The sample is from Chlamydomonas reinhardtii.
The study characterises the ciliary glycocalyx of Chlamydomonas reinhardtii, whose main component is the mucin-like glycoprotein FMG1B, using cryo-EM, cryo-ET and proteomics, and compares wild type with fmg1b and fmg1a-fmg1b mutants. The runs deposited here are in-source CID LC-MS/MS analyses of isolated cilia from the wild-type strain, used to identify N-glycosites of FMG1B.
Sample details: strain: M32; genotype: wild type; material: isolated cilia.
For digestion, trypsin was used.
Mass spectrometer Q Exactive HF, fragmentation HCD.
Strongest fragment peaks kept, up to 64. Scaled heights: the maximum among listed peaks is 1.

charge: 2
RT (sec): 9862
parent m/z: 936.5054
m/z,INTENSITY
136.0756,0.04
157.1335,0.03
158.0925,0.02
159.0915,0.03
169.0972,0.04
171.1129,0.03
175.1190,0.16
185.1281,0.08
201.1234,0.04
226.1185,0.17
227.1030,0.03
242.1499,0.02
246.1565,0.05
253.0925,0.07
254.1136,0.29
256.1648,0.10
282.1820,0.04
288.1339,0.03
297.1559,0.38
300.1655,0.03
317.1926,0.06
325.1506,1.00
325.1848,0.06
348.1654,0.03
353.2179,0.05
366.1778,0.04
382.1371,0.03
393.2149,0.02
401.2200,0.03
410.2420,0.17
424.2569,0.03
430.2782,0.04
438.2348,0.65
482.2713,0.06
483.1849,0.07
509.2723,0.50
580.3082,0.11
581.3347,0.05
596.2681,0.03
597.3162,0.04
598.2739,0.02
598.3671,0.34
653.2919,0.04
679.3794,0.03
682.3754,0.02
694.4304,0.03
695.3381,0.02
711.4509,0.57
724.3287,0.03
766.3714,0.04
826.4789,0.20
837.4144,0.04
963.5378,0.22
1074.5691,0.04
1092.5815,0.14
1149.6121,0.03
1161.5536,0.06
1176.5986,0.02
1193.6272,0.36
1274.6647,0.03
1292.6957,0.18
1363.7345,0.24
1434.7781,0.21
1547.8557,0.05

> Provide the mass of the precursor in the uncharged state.
In daltons, 1870.996, from (m/z − 1.00728) × 2.

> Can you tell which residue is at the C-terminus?
R (arginine).

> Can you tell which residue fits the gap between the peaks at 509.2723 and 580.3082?
The two peaks differ by 71.0359; this matches alanine (A), residue mass 71.0371.

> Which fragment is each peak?
175.1190,y1+ +R
246.1565,y2+ +A
317.1926,y3+ +A
430.2782,y4+ +L
598.3671,y6+ +PA
711.4509,y7+ +L
826.4789,y8+ +D
963.5378,y9+ +H
482.2713,y9++
1092.5815,y10+ +E
1193.6272,y11+ +T
597.3162,y11++
1292.6957,y12+ +V
1363.7345,y13+ +A
682.3754,y13++
1434.7781,y14+ +A
1547.8557,y15+ +L
254.1136,b3+ +[Gln->pyro-Glu]-QAA
325.1506,b4+ +A
438.2348,b5+ +L
509.2723,b6+ +A
580.3082,b7+ +A
679.3794,b8+ +V
1161.5536,b12+
158.0925,y1-NH3+
300.1655,y3-NH3+
581.3347,y6-NH3+
694.4304,y7-NH3+
1074.5691,y10-H2O+
1176.5986,y11-NH3+
226.1185,a3+
297.1559,a4+
410.2420,a5+
157.1335,internal-AL-CO
169.0972,internal-PA
171.1129,internal-AV
185.1281,internal-AL
201.1234,internal-VT
242.1499,internal-AAV
253.0925,internal-HD
256.1648,internal-AAL
282.1820,internal-LPA
353.2179,internal-PALA
366.1778,internal-HDL
382.1371,internal-EHD
424.2569,internal-PALAA
483.1849,internal-TEHD

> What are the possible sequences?
[Gln->pyro-Glu]-QAAALAAVTEHDLPALAAR
ID confidence: very strong

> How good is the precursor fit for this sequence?
We calculate m/z 936.5023, so the error is +3.3 ppm.

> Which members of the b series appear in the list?
b3, b4, b5, b6, b7, b8 and b12.

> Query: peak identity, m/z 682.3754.
The peak at m/z 682.3754 belongs to y13++, i.e. the last 13 residues (AVTEHDLPALAAR), charge 2+.

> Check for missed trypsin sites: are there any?
No missed sites.